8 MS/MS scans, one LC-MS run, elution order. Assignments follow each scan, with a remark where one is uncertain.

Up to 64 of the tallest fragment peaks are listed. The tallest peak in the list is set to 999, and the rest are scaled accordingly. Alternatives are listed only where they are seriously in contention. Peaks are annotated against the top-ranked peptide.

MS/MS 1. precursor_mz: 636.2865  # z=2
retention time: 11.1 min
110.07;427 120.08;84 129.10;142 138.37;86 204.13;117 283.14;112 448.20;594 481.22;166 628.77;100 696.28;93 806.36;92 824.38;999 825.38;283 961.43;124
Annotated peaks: 110.07 [immonium H]; 120.08 [immonium F]; 129.10 [y1-H2O]; 204.13 [y2]; 283.14 [a2]; 448.20 [b3]; 481.22 [y8++]; 696.28 [b5]; 806.36 [b6-H2O]; 824.38 [b6]; 961.43 [y8]
Shortlist:
1. FYHPEKEDGK with a sodium ion in place of a proton (+21.982 Da); the site is not settled (90%)
Protein: Complement C3 (C3, P01024)
Residues: 1492-1501

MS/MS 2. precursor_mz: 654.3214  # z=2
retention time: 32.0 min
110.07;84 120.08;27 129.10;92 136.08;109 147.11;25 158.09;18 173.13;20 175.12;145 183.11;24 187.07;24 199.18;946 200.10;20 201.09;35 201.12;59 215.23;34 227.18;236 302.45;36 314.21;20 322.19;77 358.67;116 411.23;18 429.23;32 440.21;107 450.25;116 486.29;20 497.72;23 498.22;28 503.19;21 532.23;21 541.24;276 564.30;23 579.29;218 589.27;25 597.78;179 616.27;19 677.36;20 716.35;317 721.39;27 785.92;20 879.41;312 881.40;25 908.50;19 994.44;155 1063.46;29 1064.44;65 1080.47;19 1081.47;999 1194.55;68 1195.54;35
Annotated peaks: 110.07 [immonium H]; 120.08 [immonium F]; 136.08 [immonium Y]; 158.09 [y1-NH3]; 173.13 [internal IS-CO]; 175.12 [y1]; 183.11 [internal IS-H2O]; 199.18 [a2]; 201.12 [internal IS]; 227.18 [b2]; 314.21 [b3]; 322.19 [y2]; 358.67 [y5++]; 429.23 [b4]; 440.21 [y6++]; 450.25 [y3]; 497.72 [y7++]; 498.22 [y7++ M+1]; 503.19 [internal SDYH]; 532.23 [y8-H2O++]; 541.24 [y8++]; 579.29 [y4]; 589.27 [y9-NH3++]; 597.78 [y9++]; 716.35 [y5]; 879.41 [y6]; 994.44 [y7]; 1063.46 [y8-H2O]; 1064.44 [y8-NH3]; 1081.47 [y8]; 1194.55 [y9]
Shortlist:
1. IISDYHQ(+0.98)QFR (95%)
Share of listed intensity explained: 91%
Protein: Apolipoprotein B-100 (APOB, P04114)
Residues: 4487-4496

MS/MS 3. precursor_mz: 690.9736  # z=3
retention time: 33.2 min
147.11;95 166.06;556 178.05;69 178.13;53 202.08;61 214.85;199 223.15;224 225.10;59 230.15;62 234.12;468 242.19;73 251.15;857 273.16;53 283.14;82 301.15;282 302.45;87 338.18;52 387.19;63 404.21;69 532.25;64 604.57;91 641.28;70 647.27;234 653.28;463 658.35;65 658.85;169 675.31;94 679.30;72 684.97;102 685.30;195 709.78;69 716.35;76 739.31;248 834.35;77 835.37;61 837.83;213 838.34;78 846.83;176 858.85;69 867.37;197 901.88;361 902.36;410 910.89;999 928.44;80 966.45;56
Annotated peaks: no ion series assigned
Shortlist: no peptide assigned

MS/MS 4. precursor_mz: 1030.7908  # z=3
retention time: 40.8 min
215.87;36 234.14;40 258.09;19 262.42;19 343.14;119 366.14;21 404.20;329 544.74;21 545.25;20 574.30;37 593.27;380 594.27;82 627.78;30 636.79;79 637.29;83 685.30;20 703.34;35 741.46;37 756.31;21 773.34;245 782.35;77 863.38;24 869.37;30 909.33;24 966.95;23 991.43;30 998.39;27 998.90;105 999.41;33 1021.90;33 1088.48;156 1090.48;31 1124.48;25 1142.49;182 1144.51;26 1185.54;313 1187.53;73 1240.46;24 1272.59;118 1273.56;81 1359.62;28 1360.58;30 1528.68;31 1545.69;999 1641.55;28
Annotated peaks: 258.09 [internal PC(+57.02)]; 404.20 [y3]; 544.74 [y9++]; 574.30 [y5]; 593.27 [y10++]; 627.78 [y11-H2O++]; 636.79 [y11++]; 637.29 [y11++ M+1]; 685.30 [internal PQC(+57.02)EGL]; 703.34 [y6]; 773.34 [y13++]; 863.38 [y7]; 991.43 [y8]; 1088.48 [y9]; 1185.54 [y10]; 1272.59 [y11]; 1359.62 [y12]; 1528.68 [y13-NH3]; 1545.69 [y13]
Shortlist:
1. ISEENETTC(+57.02)YMGKWSSPPQC(+57.02)EGLPC(+57.02)K at M+2 (85%)
2. ISEEN(+0.98)ETTC(+57.02)YMGKWSSPPQC(+57.02)EGLPC(+57.02)K at M+1 (5%)
Share of listed intensity explained: 70%
Protein: Complement factor H (CFH, P08603)
Residues: 907-932

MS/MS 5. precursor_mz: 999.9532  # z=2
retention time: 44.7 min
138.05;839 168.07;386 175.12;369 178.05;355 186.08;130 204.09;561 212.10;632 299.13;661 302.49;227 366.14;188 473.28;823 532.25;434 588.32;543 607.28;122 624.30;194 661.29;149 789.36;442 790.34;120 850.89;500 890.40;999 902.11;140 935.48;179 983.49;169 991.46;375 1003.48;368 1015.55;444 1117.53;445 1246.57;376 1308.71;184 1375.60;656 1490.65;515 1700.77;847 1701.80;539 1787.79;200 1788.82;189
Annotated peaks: 175.12 [y1]; 212.10 [b2]; 299.13 [b3]; 532.25 [y4]; 607.28 [b6-NH3]; 624.30 [b6]; 661.29 [y5]; 789.36 [y6]; 850.89 [y14++]; 890.40 [y7]; 1003.48 [y8]; 1117.53 [y9]; 1246.57 [y10]; 1375.60 [y11]; 1490.65 [y12]; 1700.77 [y14]; 1787.79 [y15]
Shortlist:
1. PNSPLDEENLTQENQDR (99%)
Share of listed intensity explained: 55%
Protein: Alpha-1-antichymotrypsin (SERPINA3, P01011)
Residues: 25-41
Cleavage: one end was not made by the enzyme

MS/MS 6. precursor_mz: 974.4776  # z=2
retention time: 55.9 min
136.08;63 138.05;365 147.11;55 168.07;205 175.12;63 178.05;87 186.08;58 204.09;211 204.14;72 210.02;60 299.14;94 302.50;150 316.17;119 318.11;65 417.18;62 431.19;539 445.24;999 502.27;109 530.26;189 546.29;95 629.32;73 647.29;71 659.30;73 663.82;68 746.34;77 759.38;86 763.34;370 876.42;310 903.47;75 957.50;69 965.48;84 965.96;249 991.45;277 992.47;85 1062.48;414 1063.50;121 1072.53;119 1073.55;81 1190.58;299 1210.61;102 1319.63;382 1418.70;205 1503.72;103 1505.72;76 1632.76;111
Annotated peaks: 147.11 [y1]; 204.14 [y2]; 316.17 [b2]; 318.11 [internal W(+15.99)D]; 431.19 [b3]; 445.24 [y5]; 502.27 [a4]; 530.26 [b4]; 546.29 [y6]; 629.32 [b5]; 759.38 [y15++]; 763.34 [y8]; 876.42 [y9]; 957.50 [b8]; 965.48 [precursor-H2O++]; 965.96 [precursor-NH3++]; 991.45 [y10]; 1062.48 [y11]; 1072.53 [b9]; 1190.58 [y12]; 1319.63 [y13]; 1418.70 [y14]; 1503.72 [b13]; 1632.76 [y16]
Shortlist:
1. IW(+15.99)DVVEKADIGC(+57.02)TPGSGK (75%)

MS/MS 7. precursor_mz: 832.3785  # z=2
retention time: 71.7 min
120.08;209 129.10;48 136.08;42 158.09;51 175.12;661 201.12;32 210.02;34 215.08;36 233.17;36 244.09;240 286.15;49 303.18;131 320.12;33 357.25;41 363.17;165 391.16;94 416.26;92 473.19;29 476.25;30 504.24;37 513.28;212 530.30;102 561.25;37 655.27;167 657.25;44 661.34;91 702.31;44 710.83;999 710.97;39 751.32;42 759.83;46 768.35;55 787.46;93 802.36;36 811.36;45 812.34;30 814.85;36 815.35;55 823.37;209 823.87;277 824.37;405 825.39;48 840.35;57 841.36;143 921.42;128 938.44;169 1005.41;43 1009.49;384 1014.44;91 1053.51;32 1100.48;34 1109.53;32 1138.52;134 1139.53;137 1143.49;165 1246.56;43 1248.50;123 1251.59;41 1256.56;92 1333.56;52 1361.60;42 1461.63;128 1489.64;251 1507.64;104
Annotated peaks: 120.08 [immonium F]; 136.08 [immonium Y]; 158.09 [y1-NH3]; 175.12 [y1]; 244.09 [b3]; 286.15 [y2-NH3]; 303.18 [y2]; 320.12 [internal GDF]; 363.17 [a4]; 391.16 [b4]; 416.26 [y3]; 476.25 [a5]; 504.24 [b5]; 513.28 [y4-NH3]; 530.30 [y4]; 655.27 [b6]; 661.34 [y5]; 702.31 [y11-NH3++]; 710.83 [y11++]; 759.83 [y12-NH3++]; 768.35 [y12++]; 823.37 [precursor-H2O++]; 823.87 [precursor-NH3++]; 824.37 [precursor-NH3++ M+1]; 840.35 [b8]; 921.42 [y7-NH3]; 938.44 [y7]; 1009.49 [y8]; 1143.49 [y9-NH3]; 1248.50 [b11]; 1256.56 [y10-NH3]; 1461.63 [a13]; 1489.64 [b13]
Shortlist:
1. AGDFLEANYMNLQR with a sodium ion in place of a proton (+21.982 Da) (unlocalised) (90%)
Protein: Complement C3 (C3, P01024)
Residues: 1172-1185

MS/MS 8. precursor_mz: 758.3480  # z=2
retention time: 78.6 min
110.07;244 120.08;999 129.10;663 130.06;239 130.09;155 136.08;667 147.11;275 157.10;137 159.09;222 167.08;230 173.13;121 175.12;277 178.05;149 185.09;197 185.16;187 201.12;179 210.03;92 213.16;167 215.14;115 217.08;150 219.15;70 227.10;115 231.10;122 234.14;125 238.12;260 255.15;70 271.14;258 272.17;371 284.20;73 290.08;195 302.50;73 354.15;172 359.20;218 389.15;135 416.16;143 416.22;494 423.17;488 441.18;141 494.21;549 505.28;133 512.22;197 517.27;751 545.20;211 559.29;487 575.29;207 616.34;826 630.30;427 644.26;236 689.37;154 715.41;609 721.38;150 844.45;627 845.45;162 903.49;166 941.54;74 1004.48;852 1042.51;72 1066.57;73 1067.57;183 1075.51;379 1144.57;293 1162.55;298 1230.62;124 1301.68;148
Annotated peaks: 157.10 [internal PS-CO]; 167.08 [internal PS-H2O]; 173.13 [internal VT-CO]; 175.12 [y1]; 185.09 [internal PS]; 201.12 [internal VT]; 255.15 [y2-NH3]; 272.17 [y2]; 290.08 [internal C(+57.02)E]; 354.15 [b3]; 359.20 [y3]; 389.15 [internal C(+57.02)EV]; 416.16 [internal PSAC(+57.02)]; 416.22 [y4]; 423.17 [b4-H2O]; 441.18 [b4]; 494.21 [b5-H2O]; 512.22 [b5]; 517.27 [y5]; 616.34 [y6]; 630.30 [y12++]; 715.41 [y7]; 844.45 [y8]; 1004.48 [y9]; 1075.51 [y10]; 1162.55 [y11]
Shortlist:
1. C(+39.99)LPSAC(+57.02)EVVTGSPR (75%)

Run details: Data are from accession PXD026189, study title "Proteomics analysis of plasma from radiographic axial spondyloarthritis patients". Organism(s): Homo sapiens. Plasma depleted of six abundant proteins (Hu6 affinity cartridge), short SDS-PAGE migration, single band excised, trypsin digestion, label-free LC-MS/MS on Q Exactive HF. Sample details: material: depleted plasma; treatment: adalimumab; clinical group: axial spondyloarthritis, non-responder. Proteins were proteolysed with trypsin. Recorded on Q Exactive HF.